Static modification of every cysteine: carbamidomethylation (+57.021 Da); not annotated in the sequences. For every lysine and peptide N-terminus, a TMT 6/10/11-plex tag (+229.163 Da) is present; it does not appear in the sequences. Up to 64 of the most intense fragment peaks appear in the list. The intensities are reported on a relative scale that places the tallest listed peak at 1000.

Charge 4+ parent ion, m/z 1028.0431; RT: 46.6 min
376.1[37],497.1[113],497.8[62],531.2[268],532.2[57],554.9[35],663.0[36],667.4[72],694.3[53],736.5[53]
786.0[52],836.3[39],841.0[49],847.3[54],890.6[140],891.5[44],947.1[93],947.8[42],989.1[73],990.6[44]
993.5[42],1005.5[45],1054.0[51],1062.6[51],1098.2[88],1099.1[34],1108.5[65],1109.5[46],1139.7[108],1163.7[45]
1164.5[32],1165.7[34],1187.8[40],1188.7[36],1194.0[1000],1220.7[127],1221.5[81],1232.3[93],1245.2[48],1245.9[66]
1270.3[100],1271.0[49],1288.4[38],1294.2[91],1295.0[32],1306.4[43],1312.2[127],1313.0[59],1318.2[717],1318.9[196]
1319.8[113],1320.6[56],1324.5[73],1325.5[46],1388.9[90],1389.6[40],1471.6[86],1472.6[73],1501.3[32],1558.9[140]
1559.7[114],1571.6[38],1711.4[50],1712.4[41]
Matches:
* SVDYPCLLRPSYVLSGSAMNVVFSEDEMKK (0.99)
Modifications: only the fixed ones
Chemical formula: C174[13C]12H297N40[15N]3O54S3
Calculated mass: 4108.1292 Da
Share of listed intensity explained: 54%
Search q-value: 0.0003
Protein match: Carbamoyl-phosphate synthase [ammonia], mitochondrial (CPS1, P31327)
Neutral mass: 4108.143 Da
Order taken from the database: S1-D3, P5-R9, P10-Y12, G16-S17, S24-E25, E27-K29
Fragment assignments:
- y1, 376.1
- y4++, 497.1
- b3, 531.2
- b3 M+1, 532.2
- y5++, 554.9
- y7++, 663.0
- b9++, 667.4
- b4, 694.3
- y8++, 736.5
- y9++, 786.0
- b12++, 841.0
- b13++, 890.6
- b14++, 947.1
- b15++, 990.6
- y4, 993.5
- b17++, 1062.6
- b18++, 1098.2
- y5, 1108.5
- y5 M+1, 1109.5
- b19++, 1163.7
- y17++, 1165.7
- y27+++, 1194.0
- b20++, 1220.7
- b21++, 1270.3
- y7, 1324.5
- y7 M+1, 1325.5
- y21++, 1388.9
- y8, 1471.6
- y8 M+1, 1472.6
- b25++, 1501.3
- b26++, 1558.9

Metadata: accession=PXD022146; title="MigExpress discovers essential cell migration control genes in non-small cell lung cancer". Biological source: Homo sapiens. Urea lysis, in-solution tryptic digestion, SepPAK cleanup, TMT10plex labelling, trimodal mixed-mode fractionation into 32 fractions; DDA multi-notch MS3 on Orbitrap Fusion Lumos, 1 h gradient per fraction. Sample details: material: cultured cells (cell lysate); medium: RPMI with 10% FBS. The peptides come from proteins digested with trypsin. Mass spectrometer: Orbitrap Fusion Lumos. Fragmentation method: CID. Low-resolution MS/MS; allow 0.5 m/z on fragment masses.